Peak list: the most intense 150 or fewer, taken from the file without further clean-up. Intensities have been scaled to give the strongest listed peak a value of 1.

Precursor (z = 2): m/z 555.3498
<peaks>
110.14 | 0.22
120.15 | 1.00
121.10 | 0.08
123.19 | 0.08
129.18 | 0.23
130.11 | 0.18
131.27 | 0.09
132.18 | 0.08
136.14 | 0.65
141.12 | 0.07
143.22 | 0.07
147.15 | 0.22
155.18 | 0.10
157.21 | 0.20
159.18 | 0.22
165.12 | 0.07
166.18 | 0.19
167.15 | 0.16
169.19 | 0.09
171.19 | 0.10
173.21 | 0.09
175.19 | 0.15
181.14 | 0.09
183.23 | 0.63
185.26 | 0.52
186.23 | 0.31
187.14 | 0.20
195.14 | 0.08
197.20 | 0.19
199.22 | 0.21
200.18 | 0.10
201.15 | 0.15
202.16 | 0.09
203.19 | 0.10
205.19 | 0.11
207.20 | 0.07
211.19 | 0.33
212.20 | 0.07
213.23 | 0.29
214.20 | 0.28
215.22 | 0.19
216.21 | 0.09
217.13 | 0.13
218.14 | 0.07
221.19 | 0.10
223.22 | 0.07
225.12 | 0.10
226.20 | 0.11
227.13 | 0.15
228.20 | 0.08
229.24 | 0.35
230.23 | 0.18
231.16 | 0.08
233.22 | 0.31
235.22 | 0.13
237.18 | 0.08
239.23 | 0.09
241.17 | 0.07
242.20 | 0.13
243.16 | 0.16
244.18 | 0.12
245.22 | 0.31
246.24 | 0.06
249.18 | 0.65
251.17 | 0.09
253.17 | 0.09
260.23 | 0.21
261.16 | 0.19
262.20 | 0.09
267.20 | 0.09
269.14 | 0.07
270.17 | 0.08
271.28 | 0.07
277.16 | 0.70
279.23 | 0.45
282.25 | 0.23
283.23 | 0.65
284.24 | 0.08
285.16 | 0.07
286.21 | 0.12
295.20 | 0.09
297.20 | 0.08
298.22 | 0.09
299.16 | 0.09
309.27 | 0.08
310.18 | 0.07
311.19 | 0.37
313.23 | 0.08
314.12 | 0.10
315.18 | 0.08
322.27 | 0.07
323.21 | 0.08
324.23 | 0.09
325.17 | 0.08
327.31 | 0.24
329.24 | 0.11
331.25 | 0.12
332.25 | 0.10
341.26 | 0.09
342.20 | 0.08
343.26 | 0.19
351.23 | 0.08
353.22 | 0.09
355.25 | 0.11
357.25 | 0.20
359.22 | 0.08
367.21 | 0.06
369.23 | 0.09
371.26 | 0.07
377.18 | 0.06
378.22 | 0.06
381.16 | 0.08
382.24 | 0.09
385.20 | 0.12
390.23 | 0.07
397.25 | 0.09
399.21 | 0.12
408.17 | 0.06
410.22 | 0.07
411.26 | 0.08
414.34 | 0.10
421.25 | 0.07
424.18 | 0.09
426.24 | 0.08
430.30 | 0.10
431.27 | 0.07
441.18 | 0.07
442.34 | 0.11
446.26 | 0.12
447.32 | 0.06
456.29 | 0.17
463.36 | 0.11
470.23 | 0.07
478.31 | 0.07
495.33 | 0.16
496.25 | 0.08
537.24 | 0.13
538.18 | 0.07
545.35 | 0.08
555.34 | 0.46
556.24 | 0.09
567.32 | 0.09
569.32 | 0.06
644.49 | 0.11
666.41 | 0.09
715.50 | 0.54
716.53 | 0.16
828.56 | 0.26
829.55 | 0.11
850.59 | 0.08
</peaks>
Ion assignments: 129.18: y(1)-H2O, 147.15: y(1), 157.21: a(2), 185.26: b(2), 242.20: y(2)-H2O, 260.23: y(2), 282.25: b(3), 359.22: y(3), 430.30: y(4), 545.35: y(5), 644.49: y(6), 715.50: y(7), 716.53: y(7) isotope, 828.56: y(8), 829.55: y(8) isotope, 850.59: b(9)
Peptide: LAPLAVDAVLK 0.90
Theoretical neutral mass: 1108.6856 Da | Error: -0.5 ppm | Protein: T-complex protein 1 subunit delta (551275, A0A7M7R9Q8) | Location: 177-187 | Termini: one end was not made by the enzyme

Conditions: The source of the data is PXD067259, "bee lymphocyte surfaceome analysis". The biological material was derived from Apis mellifera. Conditions of this sample: material: hemocytes; extract: cell-surface tryptic shaving peptides. The peptides result from digestion with trypsin. Acquisition: HCD on Orbitrap Exploris 240. Fragment m/z values are accurate only to about 0.5.